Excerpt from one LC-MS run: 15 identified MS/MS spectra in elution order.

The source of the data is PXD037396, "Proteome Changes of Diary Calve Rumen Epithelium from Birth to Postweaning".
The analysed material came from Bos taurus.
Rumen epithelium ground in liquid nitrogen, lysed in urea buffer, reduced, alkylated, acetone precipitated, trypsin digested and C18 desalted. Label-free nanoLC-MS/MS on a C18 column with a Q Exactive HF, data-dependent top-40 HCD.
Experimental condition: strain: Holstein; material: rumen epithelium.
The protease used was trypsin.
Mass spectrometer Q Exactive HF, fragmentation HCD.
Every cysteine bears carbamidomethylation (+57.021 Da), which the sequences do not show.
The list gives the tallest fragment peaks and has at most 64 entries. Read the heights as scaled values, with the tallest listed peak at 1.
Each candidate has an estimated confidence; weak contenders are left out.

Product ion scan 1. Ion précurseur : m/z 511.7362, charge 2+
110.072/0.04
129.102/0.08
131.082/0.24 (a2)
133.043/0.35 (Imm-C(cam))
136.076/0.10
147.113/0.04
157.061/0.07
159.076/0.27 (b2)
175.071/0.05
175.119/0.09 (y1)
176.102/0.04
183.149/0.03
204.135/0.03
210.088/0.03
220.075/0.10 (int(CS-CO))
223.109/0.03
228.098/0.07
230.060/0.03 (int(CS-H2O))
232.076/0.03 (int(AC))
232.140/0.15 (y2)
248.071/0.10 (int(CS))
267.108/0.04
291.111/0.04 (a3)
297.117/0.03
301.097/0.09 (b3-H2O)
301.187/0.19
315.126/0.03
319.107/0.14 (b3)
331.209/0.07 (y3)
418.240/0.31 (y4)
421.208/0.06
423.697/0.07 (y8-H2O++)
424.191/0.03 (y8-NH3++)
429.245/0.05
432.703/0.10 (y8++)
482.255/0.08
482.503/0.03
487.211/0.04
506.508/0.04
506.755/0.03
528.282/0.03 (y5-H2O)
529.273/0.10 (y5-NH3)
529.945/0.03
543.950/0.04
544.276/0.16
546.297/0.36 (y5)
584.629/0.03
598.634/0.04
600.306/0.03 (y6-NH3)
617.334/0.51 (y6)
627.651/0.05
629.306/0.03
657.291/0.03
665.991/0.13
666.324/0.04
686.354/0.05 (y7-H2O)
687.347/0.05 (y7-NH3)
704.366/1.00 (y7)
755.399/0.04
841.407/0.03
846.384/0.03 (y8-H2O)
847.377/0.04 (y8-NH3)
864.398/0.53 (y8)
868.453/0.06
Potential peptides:
1) SACSAQSVGR | 99%

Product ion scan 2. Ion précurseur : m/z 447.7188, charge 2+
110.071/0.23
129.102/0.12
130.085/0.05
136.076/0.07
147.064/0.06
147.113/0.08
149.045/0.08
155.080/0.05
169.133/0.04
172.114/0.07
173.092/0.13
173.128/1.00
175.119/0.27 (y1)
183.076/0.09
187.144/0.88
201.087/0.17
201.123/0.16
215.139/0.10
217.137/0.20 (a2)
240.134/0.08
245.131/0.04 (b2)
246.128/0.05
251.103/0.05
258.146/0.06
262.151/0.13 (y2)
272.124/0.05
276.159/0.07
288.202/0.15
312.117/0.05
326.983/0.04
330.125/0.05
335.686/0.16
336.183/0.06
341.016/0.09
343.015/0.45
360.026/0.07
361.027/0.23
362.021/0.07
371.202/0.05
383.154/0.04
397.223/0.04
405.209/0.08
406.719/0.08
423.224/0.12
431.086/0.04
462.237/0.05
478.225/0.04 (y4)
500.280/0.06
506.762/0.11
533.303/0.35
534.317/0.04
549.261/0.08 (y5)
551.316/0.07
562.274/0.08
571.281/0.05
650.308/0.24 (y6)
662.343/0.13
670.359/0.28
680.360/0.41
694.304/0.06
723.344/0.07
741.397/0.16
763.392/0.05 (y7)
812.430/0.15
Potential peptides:
1) MLTASESR | 90%

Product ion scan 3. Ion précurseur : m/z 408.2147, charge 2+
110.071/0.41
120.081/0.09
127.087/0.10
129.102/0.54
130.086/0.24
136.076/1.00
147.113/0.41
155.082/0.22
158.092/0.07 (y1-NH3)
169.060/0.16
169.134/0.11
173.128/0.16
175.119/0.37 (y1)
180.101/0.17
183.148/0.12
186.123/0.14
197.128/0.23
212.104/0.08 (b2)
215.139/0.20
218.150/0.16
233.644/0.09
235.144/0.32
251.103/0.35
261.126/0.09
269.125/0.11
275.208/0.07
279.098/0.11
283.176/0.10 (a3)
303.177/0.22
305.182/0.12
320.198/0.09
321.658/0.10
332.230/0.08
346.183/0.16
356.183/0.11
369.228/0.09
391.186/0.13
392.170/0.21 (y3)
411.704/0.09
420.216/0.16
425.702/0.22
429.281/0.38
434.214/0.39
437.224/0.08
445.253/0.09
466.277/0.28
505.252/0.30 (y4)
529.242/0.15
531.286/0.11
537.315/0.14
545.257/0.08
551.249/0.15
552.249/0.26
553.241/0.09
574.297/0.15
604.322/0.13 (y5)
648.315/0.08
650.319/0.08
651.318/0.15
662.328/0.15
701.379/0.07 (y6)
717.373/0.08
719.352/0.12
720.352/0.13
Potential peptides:
1) NPVICGR | 90%

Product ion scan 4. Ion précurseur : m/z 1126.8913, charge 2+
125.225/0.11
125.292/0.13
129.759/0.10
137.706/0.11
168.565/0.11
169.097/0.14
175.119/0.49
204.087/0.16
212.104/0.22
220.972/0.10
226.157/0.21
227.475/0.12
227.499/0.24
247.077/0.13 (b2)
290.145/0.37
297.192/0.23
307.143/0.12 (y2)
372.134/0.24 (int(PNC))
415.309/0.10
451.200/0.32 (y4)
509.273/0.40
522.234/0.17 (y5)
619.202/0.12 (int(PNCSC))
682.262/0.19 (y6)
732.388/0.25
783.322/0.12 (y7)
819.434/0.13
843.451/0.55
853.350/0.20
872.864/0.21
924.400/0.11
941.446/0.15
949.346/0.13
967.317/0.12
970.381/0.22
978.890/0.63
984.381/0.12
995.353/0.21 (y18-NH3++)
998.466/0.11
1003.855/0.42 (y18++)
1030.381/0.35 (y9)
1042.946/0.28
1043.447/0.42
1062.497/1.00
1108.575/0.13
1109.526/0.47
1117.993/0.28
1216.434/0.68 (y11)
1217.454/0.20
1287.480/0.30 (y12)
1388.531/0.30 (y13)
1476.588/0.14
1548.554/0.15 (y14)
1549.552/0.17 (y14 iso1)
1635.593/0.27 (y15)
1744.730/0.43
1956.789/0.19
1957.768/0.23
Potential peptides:
1) MDPNCSCTAGESCTCAGSCK | 99%

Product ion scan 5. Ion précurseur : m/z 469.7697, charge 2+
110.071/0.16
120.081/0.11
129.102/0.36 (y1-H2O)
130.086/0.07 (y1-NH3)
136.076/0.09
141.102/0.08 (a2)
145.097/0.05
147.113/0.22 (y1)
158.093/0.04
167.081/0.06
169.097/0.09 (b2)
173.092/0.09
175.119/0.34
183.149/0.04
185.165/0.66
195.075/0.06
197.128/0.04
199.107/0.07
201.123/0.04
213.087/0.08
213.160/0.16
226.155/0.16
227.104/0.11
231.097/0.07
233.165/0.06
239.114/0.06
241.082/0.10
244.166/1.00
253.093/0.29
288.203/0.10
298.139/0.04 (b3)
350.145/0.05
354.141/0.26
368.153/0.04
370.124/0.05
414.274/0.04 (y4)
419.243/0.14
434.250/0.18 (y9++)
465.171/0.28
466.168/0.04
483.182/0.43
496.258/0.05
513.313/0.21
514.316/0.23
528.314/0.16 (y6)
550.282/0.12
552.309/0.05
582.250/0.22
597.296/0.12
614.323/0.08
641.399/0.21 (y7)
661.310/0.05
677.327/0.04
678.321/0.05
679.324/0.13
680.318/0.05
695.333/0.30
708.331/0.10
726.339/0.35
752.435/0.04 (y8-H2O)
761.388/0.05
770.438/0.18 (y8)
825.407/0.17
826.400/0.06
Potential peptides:
1) APELGGPGLK | 90%

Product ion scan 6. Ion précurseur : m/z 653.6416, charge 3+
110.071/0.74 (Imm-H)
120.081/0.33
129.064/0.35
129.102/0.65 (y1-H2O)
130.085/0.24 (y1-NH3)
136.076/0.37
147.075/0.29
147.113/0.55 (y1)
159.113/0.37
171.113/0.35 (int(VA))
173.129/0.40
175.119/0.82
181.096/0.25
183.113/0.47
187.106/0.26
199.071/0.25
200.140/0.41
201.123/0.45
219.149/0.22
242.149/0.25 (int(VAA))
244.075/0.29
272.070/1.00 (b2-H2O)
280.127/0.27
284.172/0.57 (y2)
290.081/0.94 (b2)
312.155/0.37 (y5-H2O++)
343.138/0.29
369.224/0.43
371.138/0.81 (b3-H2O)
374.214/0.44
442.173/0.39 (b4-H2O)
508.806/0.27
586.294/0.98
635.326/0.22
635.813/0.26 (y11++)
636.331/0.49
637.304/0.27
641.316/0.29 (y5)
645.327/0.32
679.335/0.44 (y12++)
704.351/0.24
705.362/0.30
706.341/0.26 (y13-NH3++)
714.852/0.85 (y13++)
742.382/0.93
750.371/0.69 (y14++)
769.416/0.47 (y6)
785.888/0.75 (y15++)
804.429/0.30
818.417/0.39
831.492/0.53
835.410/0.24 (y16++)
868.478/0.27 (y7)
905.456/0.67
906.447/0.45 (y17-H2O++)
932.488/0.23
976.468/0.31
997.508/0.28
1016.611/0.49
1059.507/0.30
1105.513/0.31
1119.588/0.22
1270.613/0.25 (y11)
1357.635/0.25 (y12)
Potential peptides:
1) ECVAAASGSEEVKDLEHK | 99%

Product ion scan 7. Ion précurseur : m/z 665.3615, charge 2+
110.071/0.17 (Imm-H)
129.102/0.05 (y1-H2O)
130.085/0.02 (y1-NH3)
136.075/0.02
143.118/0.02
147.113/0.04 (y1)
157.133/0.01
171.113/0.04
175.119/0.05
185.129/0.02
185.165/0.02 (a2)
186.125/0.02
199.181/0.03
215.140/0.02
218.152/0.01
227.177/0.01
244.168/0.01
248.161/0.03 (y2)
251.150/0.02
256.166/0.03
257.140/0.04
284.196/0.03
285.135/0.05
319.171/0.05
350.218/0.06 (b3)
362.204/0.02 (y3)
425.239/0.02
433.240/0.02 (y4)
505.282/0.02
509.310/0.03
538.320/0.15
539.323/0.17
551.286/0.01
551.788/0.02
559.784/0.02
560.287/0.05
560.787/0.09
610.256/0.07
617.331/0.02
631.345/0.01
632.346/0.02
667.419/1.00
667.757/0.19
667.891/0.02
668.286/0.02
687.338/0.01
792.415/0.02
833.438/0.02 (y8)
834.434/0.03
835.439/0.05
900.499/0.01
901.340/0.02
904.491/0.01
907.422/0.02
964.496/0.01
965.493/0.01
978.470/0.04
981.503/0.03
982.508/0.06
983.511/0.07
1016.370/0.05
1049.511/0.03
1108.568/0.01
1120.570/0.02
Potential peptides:
1) VLHFSEIAANTK | 90%

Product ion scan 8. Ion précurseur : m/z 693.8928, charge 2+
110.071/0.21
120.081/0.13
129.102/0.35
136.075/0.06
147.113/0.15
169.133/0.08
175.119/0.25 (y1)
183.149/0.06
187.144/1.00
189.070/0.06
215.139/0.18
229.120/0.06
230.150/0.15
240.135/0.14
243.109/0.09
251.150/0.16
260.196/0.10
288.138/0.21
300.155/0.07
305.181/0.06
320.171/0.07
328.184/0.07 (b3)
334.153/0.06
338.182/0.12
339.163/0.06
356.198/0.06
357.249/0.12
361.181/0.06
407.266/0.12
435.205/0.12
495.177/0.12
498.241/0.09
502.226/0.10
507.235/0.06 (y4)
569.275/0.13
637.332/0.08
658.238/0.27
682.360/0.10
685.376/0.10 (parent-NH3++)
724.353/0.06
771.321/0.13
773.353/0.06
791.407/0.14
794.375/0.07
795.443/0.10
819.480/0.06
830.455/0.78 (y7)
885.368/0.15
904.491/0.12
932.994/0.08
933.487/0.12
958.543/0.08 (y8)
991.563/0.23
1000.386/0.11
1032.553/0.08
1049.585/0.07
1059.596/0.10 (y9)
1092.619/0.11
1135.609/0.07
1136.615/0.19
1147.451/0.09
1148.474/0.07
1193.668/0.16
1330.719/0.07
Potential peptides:
1) VDLTKPLIATCR | 90%

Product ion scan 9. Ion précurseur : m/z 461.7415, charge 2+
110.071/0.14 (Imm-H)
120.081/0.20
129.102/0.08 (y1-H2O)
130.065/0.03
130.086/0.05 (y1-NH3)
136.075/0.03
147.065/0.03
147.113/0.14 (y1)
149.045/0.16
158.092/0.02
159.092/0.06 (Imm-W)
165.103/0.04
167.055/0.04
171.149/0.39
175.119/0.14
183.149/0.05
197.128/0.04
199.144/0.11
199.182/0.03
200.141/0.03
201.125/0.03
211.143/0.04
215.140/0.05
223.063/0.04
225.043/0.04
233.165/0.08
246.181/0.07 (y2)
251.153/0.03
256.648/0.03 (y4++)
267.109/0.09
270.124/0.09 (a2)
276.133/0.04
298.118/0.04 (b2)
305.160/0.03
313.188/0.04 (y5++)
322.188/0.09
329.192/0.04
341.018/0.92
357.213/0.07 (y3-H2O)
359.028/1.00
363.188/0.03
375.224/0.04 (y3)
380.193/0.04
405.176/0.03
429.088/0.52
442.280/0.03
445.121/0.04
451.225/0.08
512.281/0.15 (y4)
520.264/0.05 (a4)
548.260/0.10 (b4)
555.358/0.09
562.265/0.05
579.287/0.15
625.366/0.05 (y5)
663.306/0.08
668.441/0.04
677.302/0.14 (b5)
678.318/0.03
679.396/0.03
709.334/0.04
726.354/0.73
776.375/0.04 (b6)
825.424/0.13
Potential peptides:
1) (-17.03)-QWLHEVK | 99%
Likely also present: SAPLLLPGR [z=2] - y1 175.119, y3 329.192, y4 442.280, y5 555.358, y6 668.441

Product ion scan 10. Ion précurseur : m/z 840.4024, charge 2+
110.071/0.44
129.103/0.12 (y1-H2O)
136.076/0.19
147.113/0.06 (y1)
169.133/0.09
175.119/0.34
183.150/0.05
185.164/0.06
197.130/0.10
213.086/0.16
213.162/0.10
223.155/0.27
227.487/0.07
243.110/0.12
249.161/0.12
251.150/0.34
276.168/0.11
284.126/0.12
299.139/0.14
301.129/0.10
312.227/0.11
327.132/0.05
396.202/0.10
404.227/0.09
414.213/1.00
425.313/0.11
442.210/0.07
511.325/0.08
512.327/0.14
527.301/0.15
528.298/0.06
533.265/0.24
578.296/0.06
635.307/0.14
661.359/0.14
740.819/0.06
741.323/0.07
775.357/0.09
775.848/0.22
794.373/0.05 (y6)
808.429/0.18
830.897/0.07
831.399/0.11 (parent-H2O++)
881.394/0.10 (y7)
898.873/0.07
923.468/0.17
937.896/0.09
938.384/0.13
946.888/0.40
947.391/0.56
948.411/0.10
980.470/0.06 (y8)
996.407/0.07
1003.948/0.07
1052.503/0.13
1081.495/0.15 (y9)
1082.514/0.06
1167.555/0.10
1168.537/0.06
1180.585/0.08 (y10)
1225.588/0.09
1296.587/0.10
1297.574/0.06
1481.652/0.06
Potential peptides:
1) SSEPVVTVSVECQMK | 90%

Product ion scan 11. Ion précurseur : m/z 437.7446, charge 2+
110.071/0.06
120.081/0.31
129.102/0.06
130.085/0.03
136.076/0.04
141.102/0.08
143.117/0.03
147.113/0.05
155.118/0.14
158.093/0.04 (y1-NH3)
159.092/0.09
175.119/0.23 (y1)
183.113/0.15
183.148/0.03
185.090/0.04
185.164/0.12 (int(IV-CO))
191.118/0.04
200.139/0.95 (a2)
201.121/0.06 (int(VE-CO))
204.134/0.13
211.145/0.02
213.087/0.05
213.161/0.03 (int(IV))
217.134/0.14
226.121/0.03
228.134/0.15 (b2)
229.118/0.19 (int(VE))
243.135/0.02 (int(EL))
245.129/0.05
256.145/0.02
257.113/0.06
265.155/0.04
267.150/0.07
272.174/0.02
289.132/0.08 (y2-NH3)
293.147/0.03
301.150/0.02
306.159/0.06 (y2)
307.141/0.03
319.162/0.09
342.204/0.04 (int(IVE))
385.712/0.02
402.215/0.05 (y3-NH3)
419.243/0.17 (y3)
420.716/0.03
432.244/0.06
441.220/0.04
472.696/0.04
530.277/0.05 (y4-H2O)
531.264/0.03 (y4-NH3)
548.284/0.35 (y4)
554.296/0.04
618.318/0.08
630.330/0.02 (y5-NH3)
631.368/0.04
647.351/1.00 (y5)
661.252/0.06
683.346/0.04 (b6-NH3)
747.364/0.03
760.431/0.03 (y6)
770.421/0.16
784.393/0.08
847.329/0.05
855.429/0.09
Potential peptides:
1) NIVELMR | 99%

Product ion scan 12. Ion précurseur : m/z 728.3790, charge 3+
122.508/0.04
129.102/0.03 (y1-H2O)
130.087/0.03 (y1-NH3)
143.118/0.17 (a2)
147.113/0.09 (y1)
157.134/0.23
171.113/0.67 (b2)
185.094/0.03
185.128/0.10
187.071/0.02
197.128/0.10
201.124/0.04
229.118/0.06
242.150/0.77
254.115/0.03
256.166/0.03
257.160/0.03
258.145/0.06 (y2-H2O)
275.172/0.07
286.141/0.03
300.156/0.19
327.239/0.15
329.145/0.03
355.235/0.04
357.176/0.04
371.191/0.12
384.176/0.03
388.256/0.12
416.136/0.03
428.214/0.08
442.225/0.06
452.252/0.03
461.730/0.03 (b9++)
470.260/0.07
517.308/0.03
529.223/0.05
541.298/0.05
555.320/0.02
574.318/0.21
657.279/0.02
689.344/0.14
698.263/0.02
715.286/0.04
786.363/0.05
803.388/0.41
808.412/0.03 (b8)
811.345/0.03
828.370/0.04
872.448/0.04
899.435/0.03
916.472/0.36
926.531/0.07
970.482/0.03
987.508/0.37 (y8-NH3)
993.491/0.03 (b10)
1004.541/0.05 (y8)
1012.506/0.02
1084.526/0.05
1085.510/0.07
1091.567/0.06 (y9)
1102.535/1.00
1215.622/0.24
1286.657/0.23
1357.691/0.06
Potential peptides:
1) LGHVVMGNNAVSPYQQVIEK | 90%
Likely also present: VAAIDALNDGELQK [z=2] - b3 242.150, y2 275.172, b4 355.235, y3 388.256, b5 470.260, b6 541.298, y5 574.318, y6 689.344, y7 803.388, y8 916.472, y10 1102.535, y11 1215.622, y12 1286.657, y13 1357.691

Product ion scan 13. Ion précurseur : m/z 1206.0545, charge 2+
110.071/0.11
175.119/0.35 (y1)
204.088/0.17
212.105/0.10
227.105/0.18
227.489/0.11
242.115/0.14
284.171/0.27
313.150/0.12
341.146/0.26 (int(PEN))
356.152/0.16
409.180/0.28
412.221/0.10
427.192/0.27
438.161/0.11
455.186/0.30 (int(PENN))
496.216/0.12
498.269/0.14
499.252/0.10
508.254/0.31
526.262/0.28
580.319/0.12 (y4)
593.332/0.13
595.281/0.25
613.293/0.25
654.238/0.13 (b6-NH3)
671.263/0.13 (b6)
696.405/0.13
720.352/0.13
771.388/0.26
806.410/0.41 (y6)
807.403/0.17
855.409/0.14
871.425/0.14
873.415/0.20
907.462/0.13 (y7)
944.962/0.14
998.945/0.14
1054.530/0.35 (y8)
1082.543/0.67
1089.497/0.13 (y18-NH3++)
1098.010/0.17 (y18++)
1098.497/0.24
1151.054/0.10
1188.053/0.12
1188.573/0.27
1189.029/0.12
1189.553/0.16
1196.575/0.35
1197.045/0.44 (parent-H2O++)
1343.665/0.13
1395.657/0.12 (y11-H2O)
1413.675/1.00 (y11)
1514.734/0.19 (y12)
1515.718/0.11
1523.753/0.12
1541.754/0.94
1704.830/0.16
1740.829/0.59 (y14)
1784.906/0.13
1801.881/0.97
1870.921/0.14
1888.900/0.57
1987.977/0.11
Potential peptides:
1) DTPENNPETPFDFTPENYKR | 90%

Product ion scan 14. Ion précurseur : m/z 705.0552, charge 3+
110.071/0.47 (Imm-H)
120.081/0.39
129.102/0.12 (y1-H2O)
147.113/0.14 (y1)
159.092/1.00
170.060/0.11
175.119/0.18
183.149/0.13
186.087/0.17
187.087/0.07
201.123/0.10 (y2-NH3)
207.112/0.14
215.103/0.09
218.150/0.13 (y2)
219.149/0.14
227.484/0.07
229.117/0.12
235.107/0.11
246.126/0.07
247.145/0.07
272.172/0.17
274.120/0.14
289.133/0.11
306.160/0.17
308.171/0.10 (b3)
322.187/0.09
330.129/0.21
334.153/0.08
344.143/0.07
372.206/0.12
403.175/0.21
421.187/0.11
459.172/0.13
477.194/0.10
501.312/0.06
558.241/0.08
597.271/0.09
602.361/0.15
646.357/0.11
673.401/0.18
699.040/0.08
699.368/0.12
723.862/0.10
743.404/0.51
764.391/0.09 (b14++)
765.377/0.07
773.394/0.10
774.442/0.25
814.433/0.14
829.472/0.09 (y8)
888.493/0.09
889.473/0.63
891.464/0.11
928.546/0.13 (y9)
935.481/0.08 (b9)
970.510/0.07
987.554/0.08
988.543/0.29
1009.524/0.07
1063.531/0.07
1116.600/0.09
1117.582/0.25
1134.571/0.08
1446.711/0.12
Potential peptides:
1) IGHTGMPIQHIVENVVAVAK | 90%
Likely also present: FSWFVDDVEVNTATTKPR [z=3] - y1 175.119, b2 235.107, y2 272.172, b3 421.187, y4 501.312, y5 602.361, y6 673.401, y7 774.442, y8 888.493, y9 987.554, y10 1116.600

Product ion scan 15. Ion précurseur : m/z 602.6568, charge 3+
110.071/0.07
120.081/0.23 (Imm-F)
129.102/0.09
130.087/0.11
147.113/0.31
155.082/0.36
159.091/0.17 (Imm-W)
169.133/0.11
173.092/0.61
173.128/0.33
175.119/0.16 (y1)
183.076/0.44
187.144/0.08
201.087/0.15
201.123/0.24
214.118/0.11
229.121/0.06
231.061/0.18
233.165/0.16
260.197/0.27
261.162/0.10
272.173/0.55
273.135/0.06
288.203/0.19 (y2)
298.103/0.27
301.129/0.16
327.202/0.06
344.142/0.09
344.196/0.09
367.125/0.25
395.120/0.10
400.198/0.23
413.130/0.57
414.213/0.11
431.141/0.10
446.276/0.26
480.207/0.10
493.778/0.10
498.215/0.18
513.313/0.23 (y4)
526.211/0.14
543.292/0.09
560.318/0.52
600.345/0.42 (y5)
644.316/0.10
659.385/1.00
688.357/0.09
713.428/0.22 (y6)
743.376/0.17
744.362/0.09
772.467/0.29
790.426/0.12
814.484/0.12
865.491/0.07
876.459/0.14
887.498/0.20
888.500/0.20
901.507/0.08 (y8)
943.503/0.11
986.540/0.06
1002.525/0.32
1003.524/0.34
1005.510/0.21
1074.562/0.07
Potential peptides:
1) QWIATFGTSTISPQLR | 90%
Likely also present: EADDIVNWLK [z=2] - y1 147.113, b2 201.087, y2 260.197, b4 431.141, y3 446.276, y4 560.318, y5 659.385, y6 772.467, y7 887.498, y8 1002.525